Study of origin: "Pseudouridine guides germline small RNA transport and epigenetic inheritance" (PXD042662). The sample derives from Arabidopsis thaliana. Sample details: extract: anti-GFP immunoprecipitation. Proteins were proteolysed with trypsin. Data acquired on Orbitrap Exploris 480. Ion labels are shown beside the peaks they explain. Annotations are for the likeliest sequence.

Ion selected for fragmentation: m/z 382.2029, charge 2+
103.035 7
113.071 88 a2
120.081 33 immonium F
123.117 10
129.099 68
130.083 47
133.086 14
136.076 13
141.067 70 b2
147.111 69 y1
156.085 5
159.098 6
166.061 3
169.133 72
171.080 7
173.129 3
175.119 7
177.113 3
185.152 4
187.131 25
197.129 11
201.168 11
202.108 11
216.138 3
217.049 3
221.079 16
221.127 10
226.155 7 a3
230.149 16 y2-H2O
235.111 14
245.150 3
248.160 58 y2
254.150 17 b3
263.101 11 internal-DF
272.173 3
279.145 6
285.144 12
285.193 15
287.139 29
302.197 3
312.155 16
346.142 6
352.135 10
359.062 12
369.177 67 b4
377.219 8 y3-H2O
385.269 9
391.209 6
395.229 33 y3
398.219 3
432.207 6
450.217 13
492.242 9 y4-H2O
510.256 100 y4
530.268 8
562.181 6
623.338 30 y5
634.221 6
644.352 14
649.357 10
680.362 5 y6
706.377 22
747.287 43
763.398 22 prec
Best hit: (+26.02)-GGLDFTK (90%)
Modifications: an acetaldehyde adduct on the N-terminus
Calculated monoisotopic mass: 762.3912 Da
Precursor mass error: +0.1 ppm
Matched intensity: 50%
Protein: Ribulose bisphosphate carboxylase large chain (rbcL, O03042)
Protein positions: 195-201
Taxon: Arabidopsis thaliana
Measured neutral mass: 762.391 Da